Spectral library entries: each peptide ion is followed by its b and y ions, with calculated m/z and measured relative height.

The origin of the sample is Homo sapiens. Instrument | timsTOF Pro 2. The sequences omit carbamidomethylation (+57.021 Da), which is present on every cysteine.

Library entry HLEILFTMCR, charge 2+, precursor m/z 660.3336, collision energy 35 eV
380.193(7046) "b3";493.277(10000) "b4";567.238(4214) "y4";714.306(6792) "y5";753.429(2452) "b6";
940.474(5659) "y7";1069.517(5977) "y8";1182.601(5410) "y9"

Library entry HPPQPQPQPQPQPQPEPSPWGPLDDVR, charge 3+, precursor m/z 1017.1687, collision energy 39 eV
455.730(4431) "b8++";460.230(2913) "b4";527.769(10000) "y9++";568.286(6665) "b10++";619.812(5444) "y11++";
680.841(4768) "b12++";685.342(5400) "b6";714.378(3123) "y6";732.859(4937) "y13++";771.400(3713) "y7";
793.397(4514) "b14++";845.415(4514) "y15++";910.453(3081) "b8";957.479(3037) "y8";1054.532(5063) "y9";
1070.526(1309) "y19++";1134.556(3164) "y20++";1135.564(6538) "b10";1140.053(1140) "b20++";1238.616(3459) "y11";
1273.632(2236) "b23++";1360.676(3713) "b12"

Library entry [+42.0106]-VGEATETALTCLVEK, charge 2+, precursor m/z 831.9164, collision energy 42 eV
199.108(1746) "b2";276.155(4292) "y2";375.224(10000) "y3";399.187(2036) "b4";488.308(7544) "y4";
500.235(2418) "b5";629.278(1345) "b6";648.339(3472) "y5";730.325(1292) "b7";749.386(4800) "y6";
801.362(1400) "b8";862.470(8364) "y7";914.447(3091) "b9";933.507(4309) "y8";1034.555(3765) "y9";
1163.598(2491) "y10";1264.645(2527) "y11";1288.609(1018) "b12";1335.682(1091) "y12";1464.725(382) "y13"

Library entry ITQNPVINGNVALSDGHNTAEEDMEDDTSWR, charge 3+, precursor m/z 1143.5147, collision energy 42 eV
361.198(6440) "y2";457.241(4390) "b4";554.293(5024) "b5";653.362(3755) "b6";664.305(2781) "y5";
779.332(2537) "y6";1104.443(6001) "y19++";1150.621(4487) "b11";1283.484(10000) "y10";1412.527(3660) "y11";
1440.633(7656) "b27++";1486.652(4878) "y27++";1543.673(5024) "y28++"

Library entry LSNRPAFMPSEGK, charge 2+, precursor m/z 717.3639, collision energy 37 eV
204.134(522) "y2";315.166(1530) "b3";333.177(1896) "y3";420.209(1885) "y4";471.267(3091) "b4";
517.262(7158) "y5";568.320(230) "b5";639.357(1635) "b6";648.302(1770) "y6";786.426(3921) "b7";
795.371(574) "y7";866.408(616) "y8";917.466(10000) "b8";963.460(1180) "y9";1014.519(413) "b9";
1101.551(1075) "b10";1119.562(376) "y10";1230.594(1091) "b11";1233.604(47) "y11";1287.615(773) "b12";
1320.636(272) "y12"

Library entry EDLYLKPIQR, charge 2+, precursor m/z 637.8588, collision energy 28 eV
303.178(2529) "y2";358.161(3328) "b3";513.314(10000) "y4";521.224(2908) "b4";634.308(1913) "b5";
641.409(2012) "y5";754.493(5317) "y6";762.403(1913) "b6";859.456(1315) "b7";917.557(2529) "y7";
1030.641(1534) "y8";1100.599(916) "b9"

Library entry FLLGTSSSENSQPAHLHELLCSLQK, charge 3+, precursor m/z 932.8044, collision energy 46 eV
261.160(6851) "b2";374.244(5493) "b3";495.768(8706) "y8++";532.313(5430) "b5";635.318(5063) "y5";
748.402(5063) "y6";773.414(10000) "y13++";861.486(7778) "y7";922.452(8643) "b9";1002.502(3950) "y17++";
1081.547(5430) "b20++";1089.534(9136) "y19++";1123.527(5864) "b11";1127.588(9258) "y9";1133.050(6851) "y20++";
1183.574(3147) "y21++";1205.079(5371) "b22++";1212.085(8271) "y22++";1240.672(6421) "y10";1268.627(5371) "y23++"

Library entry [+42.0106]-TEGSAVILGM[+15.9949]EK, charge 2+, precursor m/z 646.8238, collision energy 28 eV
330.130(1295) "b3";417.162(6196) "b4";488.199(4092) "b5";587.267(1653) "b6";593.296(2000) "y5";
805.449(5444) "y7";876.486(10000) "y8";1017.492(1653) "b10";1146.535(1387) "b11"